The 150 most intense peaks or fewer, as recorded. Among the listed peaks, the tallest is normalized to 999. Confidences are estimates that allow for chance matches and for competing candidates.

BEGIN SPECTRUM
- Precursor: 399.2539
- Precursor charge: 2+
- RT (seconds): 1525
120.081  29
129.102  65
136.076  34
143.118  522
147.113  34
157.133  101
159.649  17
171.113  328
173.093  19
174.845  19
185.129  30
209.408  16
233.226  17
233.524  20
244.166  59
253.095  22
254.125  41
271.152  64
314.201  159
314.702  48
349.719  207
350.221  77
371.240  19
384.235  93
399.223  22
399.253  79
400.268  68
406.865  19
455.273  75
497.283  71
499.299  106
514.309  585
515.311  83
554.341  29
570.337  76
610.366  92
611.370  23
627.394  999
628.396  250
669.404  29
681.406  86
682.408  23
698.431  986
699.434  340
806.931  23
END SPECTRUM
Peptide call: VAINRPK
Confidence: 99%
Could also be: n/a
Elemental formula: C35H64N12O9 | Calculated mass: 796.4919 Da | Error: +1.7 ppm | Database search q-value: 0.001 | Peptide ends: one end was not made by the enzyme | Order taken from the database: N4-R5
Identified fragments: y1 147.113, y2 244.166, y4 514.309, y5 627.394, y5(2+) 314.201, y6 698.431, y6(2+) 349.719, b2 171.113, b5 554.341, y1-H2O 129.102, y4-NH3 497.283, y5-NH3 610.366, y6-NH3 681.406, a2 143.118, precursor(2+) 399.253, internal-AI-CO 157.133, internal-AI 185.129, internal-NR 271.152, internal-INR 384.235, internal-AINR 455.273, y5(2+)+i 314.702, y6(2+)+i 350.221, y4+i 515.311, y5-NH3+i 611.370, y5+i 628.396, y6-NH3+i 682.408, y6+i 699.434

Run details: The enzyme used for digestion was trypsin. Instrument: Orbitrap Exploris 480, HCD.